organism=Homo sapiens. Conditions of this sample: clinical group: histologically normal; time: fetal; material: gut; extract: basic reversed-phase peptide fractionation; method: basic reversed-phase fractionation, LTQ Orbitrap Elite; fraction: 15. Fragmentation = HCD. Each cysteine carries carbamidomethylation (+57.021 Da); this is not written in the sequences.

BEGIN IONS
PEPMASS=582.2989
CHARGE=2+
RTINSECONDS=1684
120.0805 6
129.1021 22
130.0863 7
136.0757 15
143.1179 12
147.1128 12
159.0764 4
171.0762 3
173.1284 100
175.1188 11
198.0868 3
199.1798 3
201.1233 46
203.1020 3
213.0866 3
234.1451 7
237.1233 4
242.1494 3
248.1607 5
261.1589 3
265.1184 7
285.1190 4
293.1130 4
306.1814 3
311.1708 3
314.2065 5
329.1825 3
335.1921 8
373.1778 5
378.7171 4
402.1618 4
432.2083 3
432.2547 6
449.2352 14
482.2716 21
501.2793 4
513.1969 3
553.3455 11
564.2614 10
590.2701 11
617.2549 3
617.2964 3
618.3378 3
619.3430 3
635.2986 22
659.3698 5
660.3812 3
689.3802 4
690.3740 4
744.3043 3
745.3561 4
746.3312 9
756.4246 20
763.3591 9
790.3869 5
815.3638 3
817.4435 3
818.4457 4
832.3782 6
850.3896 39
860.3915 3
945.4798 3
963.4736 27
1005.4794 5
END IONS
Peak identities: 173.1284 (a2), 201.1233 (b2), 850.3896 (y8), 963.4736 (y9), 129.1021 (y1-H2O), 635.2986 (y6), 449.2352 (y4), 147.1128 (y1), 564.2614 (y5), 763.3591 (y7), 746.3312 (y7-NH3), 335.1921 (y3), 234.1451 (y2), 130.0863 (y1-NH3), 832.3782 (y8-H2O), 373.1778 (y7-H2O^2), 314.2065 (b3), 402.1618 (internal SQAD), 432.2083 (y4-NH3), 311.1708 (internal LSQ-H2O), 329.1825 (internal LSQ)
Possible sequences:
#1 SILSQADNTSK	99%
Modifications: none
Precursor mass error: +0.2 ppm
Matched intensity: 61%
Backbone bonds with an ion: 9 of 10
From protein: IgGFc-binding protein (FCGBP, Q9Y6R7)
Taxon: Homo sapiens
Observed mass: 1162.583 Da